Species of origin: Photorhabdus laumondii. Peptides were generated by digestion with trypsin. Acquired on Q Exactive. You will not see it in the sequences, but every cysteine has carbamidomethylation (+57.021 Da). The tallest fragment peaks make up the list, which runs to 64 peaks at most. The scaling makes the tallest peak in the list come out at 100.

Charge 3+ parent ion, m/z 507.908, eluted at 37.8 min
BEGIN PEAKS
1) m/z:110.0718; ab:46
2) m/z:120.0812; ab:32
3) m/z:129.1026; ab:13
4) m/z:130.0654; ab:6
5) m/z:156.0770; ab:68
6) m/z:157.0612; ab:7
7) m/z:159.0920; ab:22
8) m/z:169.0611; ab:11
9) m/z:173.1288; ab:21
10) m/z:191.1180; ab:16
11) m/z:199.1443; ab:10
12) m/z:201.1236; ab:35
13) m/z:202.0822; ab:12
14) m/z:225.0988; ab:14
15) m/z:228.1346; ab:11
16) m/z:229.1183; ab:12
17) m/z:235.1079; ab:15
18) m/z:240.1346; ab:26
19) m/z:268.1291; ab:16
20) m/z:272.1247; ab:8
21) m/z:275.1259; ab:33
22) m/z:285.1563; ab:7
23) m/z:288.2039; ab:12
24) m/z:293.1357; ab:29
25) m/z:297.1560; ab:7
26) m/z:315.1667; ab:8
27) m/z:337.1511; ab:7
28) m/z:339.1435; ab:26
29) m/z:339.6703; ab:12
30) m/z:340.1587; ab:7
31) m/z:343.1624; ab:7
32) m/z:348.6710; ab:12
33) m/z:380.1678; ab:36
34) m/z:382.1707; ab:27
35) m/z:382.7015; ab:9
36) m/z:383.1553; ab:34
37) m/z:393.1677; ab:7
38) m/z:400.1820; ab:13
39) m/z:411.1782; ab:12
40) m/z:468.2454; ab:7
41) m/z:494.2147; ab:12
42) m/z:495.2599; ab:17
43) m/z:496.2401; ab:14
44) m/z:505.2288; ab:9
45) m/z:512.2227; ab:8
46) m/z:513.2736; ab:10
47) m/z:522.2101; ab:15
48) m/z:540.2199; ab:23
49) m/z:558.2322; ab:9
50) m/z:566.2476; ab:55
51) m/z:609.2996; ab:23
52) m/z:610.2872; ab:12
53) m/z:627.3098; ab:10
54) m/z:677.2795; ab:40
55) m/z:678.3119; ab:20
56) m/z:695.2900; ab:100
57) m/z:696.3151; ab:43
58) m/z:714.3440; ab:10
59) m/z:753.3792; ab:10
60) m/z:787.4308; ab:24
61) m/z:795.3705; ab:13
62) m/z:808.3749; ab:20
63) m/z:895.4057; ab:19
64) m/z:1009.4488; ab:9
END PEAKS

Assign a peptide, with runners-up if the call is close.
1. QGVDLNSIEWSHH (confidence 99%)

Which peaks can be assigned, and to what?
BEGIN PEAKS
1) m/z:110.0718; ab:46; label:immonium H
2) m/z:120.0812; ab:32; label:unassigned
3) m/z:129.1026; ab:13; label:unassigned
4) m/z:130.0654; ab:6; label:unassigned
5) m/z:156.0770; ab:68; label:y1
6) m/z:157.0612; ab:7; label:unassigned
7) m/z:159.0920; ab:22; label:immonium W
8) m/z:169.0611; ab:11; label:b2-NH3
9) m/z:173.1288; ab:21; label:int(SI-CO)
10) m/z:191.1180; ab:16; label:unassigned
11) m/z:199.1443; ab:10; label:unassigned
12) m/z:201.1236; ab:35; label:int(SI)
13) m/z:202.0822; ab:12; label:int(NS)
14) m/z:225.0988; ab:14; label:int(SH)
15) m/z:228.1346; ab:11; label:int(LN)
16) m/z:229.1183; ab:12; label:int(DL)
17) m/z:235.1079; ab:15; label:unassigned
18) m/z:240.1346; ab:26; label:unassigned
19) m/z:268.1291; ab:16; label:b3-NH3
20) m/z:272.1247; ab:8; label:int(GVD)
21) m/z:275.1259; ab:33; label:y2-H2O
22) m/z:285.1563; ab:7; label:b3
23) m/z:288.2039; ab:12; label:unassigned
24) m/z:293.1357; ab:29; label:y2
25) m/z:297.1560; ab:7; label:int(LNS-H2O)
26) m/z:315.1667; ab:8; label:int(LNS)
27) m/z:337.1511; ab:7; label:unassigned
28) m/z:339.1435; ab:26; label:y5-H2O++
29) m/z:339.6703; ab:12; label:unassigned
30) m/z:340.1587; ab:7; label:unassigned
31) m/z:343.1624; ab:7; label:int(DLN)
32) m/z:348.6710; ab:12; label:unassigned
33) m/z:380.1678; ab:36; label:y3
34) m/z:382.1707; ab:27; label:b4-H2O
35) m/z:382.7015; ab:9; label:unassigned
36) m/z:383.1553; ab:34; label:b4-NH3
37) m/z:393.1677; ab:7; label:int(WSH-H2O)
38) m/z:400.1820; ab:13; label:b4
39) m/z:411.1782; ab:12; label:int(WSH)
40) m/z:468.2454; ab:7; label:unassigned
41) m/z:494.2147; ab:12; label:unassigned
42) m/z:495.2599; ab:17; label:b5-H2O
43) m/z:496.2401; ab:14; label:b5-NH3
44) m/z:505.2288; ab:9; label:y8++
45) m/z:512.2227; ab:8; label:unassigned
46) m/z:513.2736; ab:10; label:unassigned
47) m/z:522.2101; ab:15; label:unassigned
48) m/z:540.2199; ab:23; label:int(EWSH)
49) m/z:558.2322; ab:9; label:unassigned
50) m/z:566.2476; ab:55; label:y4
51) m/z:609.2996; ab:23; label:b6-H2O
52) m/z:610.2872; ab:12; label:b6-NH3
53) m/z:627.3098; ab:10; label:b6
54) m/z:677.2795; ab:40; label:y5-H2O
55) m/z:678.3119; ab:20; label:unassigned
56) m/z:695.2900; ab:100; label:y5
57) m/z:696.3151; ab:43; label:unassigned
58) m/z:714.3440; ab:10; label:b7
59) m/z:753.3792; ab:10; label:unassigned
60) m/z:787.4308; ab:24; label:unassigned
61) m/z:795.3705; ab:13; label:unassigned
62) m/z:808.3749; ab:20; label:y6
63) m/z:895.4057; ab:19; label:y7
64) m/z:1009.4488; ab:9; label:y8
END PEAKS

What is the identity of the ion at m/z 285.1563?
For m/z 285.1563, the assignment is b3: the first 3 residues (QGV), charge 1+.